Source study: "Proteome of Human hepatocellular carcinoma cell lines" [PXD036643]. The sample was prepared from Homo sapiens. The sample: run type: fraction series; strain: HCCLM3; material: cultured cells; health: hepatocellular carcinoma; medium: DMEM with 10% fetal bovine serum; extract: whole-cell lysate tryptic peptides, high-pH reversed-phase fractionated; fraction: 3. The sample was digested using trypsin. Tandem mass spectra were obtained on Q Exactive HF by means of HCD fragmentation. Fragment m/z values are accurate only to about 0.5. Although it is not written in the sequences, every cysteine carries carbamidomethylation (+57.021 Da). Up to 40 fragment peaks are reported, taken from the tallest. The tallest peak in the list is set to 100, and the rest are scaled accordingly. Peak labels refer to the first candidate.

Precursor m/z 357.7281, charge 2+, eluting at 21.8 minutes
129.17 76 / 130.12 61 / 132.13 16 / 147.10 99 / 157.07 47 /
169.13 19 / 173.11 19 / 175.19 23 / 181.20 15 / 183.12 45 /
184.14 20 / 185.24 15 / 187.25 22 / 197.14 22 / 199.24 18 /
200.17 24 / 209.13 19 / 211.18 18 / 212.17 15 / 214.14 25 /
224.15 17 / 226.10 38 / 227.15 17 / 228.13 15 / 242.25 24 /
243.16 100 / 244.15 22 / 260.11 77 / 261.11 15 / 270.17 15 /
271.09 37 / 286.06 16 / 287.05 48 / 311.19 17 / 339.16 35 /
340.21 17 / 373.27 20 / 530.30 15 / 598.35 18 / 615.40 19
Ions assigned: 147.10 = y_1 +K | 260.11 = y_2 +I | 373.27 = y_3 +I | 200.17 = b_2 +QA | 271.09 = b_3 +A | 129.17 = y_1-H2O | 242.25 = y_2-H2O | 183.12 = b_2-NH3 | 243.16 = a_3
Call: QAAAIIK
Probability: 65%